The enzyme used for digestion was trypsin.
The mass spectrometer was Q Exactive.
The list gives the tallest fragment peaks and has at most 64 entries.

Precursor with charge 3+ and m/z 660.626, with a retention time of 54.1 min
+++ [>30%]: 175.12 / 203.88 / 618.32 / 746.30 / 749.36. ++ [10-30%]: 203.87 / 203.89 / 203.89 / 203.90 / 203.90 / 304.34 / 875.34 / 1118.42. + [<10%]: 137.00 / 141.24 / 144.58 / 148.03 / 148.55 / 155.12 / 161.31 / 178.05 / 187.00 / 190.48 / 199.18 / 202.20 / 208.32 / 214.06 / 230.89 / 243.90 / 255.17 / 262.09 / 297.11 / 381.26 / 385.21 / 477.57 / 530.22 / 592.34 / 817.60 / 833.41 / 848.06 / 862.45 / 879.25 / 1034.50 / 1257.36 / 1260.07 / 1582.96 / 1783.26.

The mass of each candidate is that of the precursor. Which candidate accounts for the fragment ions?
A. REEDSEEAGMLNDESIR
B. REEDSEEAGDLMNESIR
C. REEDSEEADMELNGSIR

B.

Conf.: 0.99
Peak identities: 175.12 (y1); 618.32 (y5); 749.36 (y6); 862.45 (y7); 1034.50 (y9); 530.22 (b4); 746.30 (b6); 875.34 (b7); 1118.42 (b10)